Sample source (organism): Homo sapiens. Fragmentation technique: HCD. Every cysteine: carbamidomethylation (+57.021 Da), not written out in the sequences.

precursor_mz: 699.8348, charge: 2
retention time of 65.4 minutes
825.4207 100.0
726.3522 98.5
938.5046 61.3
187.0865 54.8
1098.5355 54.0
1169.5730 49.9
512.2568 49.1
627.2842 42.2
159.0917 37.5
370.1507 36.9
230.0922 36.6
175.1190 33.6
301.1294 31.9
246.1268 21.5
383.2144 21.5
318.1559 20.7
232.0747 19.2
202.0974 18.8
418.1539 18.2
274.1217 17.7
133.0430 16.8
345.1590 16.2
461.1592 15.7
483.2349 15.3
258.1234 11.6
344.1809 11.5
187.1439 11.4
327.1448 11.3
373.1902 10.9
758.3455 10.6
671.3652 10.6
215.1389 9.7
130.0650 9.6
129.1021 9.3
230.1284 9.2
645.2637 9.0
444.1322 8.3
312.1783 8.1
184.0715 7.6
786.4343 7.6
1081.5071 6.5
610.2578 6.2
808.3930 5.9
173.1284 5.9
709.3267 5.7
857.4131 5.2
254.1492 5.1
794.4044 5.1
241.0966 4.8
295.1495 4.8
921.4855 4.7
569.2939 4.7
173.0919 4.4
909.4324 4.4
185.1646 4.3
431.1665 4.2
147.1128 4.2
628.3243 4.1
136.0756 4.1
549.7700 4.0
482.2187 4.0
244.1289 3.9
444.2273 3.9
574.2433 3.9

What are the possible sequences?
[Carbamyl]-WACLVVDEAHR
Probability correct: 99%
Runners-up: none

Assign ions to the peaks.
y1: 175.1190
y2: 312.1783
y3: 383.2144
y4: 512.2568
y5: 627.2842
y6: 726.3522
y7: 825.4207
y8: 938.5046
y9: 1098.5355
y9++: 549.7700
y10: 1169.5730
b1: 230.0922
b2: 301.1294
b3: 461.1592
b4: 574.2433
y2-NH3: 295.1495
y5-NH3: 610.2578
y6-NH3: 709.3267
y7-NH3: 808.3930
y8-NH3: 921.4855
y9-NH3: 1081.5071
a1: 202.0974
int(AC): 232.0747
int(CL-CO): 246.1268
int(CL): 274.1217
int(ACL): 345.1590
int(CLV): 373.1902
int(ACLV): 444.2273
imm(C(cam)): 133.0430
imm(W): 159.0917

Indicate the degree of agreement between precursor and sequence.
m/z (calc) = 699.8328; error = +2.9 ppm.

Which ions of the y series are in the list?
y1, y2, y3, y4, y5, y6, y7, y8, y9 and y10.

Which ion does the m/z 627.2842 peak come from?
m/z: 627.2842 | Ion: y5 | Description: the last 5 residues (DEAHR), charge 1+

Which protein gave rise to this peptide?
Chromodomain-helicase-DNA-binding protein 5 (CHD5, Q8TDI0), residues 841 to 851; it is shared, with other genes numbering 1.